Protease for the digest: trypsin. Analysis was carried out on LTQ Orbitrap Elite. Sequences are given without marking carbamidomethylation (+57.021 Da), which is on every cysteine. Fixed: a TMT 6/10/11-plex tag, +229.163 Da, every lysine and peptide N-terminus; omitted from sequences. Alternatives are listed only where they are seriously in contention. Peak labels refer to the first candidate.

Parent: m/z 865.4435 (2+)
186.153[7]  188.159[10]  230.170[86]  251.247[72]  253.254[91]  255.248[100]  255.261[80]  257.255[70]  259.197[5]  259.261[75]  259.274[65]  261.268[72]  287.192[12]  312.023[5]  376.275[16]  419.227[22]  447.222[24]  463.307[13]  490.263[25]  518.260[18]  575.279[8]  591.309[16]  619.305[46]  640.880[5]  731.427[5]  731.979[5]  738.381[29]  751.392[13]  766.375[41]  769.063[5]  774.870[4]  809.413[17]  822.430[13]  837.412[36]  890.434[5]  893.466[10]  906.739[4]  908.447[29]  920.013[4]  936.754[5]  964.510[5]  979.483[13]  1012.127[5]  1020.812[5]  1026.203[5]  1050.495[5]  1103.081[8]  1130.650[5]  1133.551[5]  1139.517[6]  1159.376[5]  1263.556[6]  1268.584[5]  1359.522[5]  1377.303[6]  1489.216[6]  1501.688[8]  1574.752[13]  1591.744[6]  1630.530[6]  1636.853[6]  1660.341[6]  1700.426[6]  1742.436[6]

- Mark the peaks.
  y1 +K = 376.275, y2 +S = 463.307, y4 +CQ = 751.392, y5 +A = 822.430, y6 +A = 893.466, y7 +A = 964.510, b1 +G = 287.192, b2 +C = 447.222, b3 +A = 518.260, b4 +T = 619.305, b5 +F = 766.375, b6 +A = 837.412, b7 +A = 908.447, b8 +A = 979.483, b9 +C = 1139.517, b7-H2O = 890.434, a1 = 259.197, a2 = 419.227, a3 = 490.263, a4 = 591.309, a5 = 738.381, a6 = 809.413, whole tag = 230.170

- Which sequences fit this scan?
  * GCATFAAACQSK | 99%

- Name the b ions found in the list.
  b1, b2, b3, b4, b5, b6, b7, b8 and b9.

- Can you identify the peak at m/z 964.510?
  For m/z 964.510, the assignment is y7: the last 7 residues (AAACQSK), charge 1+.